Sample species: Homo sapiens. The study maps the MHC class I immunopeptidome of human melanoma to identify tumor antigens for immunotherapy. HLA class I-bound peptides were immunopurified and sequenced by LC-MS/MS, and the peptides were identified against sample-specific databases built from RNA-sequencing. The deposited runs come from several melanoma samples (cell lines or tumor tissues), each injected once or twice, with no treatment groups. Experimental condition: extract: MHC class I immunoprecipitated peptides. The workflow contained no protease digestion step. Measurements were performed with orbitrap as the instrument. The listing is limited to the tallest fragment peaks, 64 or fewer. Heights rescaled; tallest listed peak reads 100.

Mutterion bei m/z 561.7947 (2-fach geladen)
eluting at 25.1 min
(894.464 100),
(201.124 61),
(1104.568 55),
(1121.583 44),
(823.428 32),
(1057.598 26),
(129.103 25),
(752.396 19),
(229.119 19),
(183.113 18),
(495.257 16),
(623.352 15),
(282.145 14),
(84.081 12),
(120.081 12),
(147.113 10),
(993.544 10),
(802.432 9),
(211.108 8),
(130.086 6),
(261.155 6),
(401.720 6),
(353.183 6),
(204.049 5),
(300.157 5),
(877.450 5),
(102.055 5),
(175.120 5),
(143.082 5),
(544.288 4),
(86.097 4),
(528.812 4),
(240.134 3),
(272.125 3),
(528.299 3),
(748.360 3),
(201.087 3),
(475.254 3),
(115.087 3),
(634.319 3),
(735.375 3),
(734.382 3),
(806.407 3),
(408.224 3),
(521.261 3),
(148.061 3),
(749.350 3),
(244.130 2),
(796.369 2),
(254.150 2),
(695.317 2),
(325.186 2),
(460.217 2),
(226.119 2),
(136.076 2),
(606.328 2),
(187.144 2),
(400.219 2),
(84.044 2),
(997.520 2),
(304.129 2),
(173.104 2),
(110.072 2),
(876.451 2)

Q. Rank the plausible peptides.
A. EVAAEKSFNK
Posterior probability: 99%

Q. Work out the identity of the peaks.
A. 84.044 [imm. E-H2O]; 84.081 [imm. K-NH3]; 102.055 [a(1)]; 115.087 [int AA-CO]; 120.081 [imm. F]; 129.103 [y(1)-H2O]; 130.086 [y(1)-NH3]; 143.082 [int AA]; 147.113 [y(1)]; 201.087 [int AE]; 201.124 [a(2)]; 211.108 [b(2)-H2O]; 229.119 [b(2)]; 244.130 [y(2)-NH3]; 261.155 [y(2)]; 272.125 [int AAE]; 282.145 [b(3)-H2O]; 300.157 [b(3)]; 353.183 [b(4)-H2O]; 400.219 [int AAEK]; 408.224 [y(3)]; 495.257 [y(4)]; 606.328 [y(5)-NH3]; 623.352 [y(5)]; 734.382 [y(6)-H2O]; 735.375 [y(6)-NH3]; 752.396 [y(6)]; 806.407 [y(7)-NH3]; 823.428 [y(7)]; 876.451 [y(8)-H2O]; 877.450 [y(8)-NH3]; 894.464 [y(8)]; 993.544 [y(9)]